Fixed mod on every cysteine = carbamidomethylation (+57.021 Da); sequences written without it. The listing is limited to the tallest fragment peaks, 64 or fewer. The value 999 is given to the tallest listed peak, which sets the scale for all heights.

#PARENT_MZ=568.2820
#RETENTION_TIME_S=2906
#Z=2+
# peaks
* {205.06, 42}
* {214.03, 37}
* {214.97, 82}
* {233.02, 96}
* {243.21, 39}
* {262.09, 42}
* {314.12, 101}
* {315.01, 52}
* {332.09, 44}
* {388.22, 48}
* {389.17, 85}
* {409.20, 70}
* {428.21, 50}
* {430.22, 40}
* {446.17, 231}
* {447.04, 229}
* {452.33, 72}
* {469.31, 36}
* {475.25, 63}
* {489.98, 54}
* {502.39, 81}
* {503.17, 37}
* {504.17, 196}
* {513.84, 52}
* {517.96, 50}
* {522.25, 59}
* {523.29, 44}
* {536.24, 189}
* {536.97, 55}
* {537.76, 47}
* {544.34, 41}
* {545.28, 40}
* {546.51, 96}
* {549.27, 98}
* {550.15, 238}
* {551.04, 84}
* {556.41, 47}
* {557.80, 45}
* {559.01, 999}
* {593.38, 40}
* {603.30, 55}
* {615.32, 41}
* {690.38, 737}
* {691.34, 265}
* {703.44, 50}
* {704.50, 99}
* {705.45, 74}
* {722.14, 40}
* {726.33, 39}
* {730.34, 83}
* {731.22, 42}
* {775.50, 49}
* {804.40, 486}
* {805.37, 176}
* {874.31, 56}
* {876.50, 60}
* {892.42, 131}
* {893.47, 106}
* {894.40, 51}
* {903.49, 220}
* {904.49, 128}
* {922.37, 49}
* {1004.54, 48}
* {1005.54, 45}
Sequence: MTVNPGFGGQK - 99%
Calculated mass: 1134.5492 Da
Mass error: +0.2 ppm
Explained intensity: 58%
Source protein: Ribulose-phosphate 3-epimerase (rpe, A0A7V9Z4U6)
Observed mass: 1134.549 Da
Peptide ends: one end was not made by the enzyme
Order not shown by the fragments: G8-K11
Labelled peaks: 389.17 (y4), 536.24 (y5), 593.38 (y6), 690.38 (y7), 804.40 (y8), 903.49 (y9), 452.33 (y9^2+), 1004.54 (y10), 233.02 (b2), 446.17 (b4), 214.97 (b2-18), 428.21 (b4-18), 730.34 (b7-17), 205.06 (a2), 314.12 (b3-18 or y3-18), 559.01 (p-18^2+), 691.34 (y7 isotope), 731.22 (b7-17 isotope), 805.37 (y8 isotope), 904.49 (y9 isotope)

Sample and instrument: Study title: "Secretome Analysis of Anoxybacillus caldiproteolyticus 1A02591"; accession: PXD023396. Organism of origin: Thermaerobacillus caldiproteolyticus. Recorded for this sample: strain: 1A02591; material: culture supernatant (secretome); medium: casein medium (0.3% casein, 0.2% yeast extract, artificial seawater, pH 7.5); time: 12 h growth at 55°C; extract: TCA/acetone precipitated proteins, trypsin digest; genome: JAEILW000000000. The sample was digested using trypsin. Spectra from LTQ Orbitrap Elite, fragmentation method CID. Fragment tolerance: 0.5 m/z.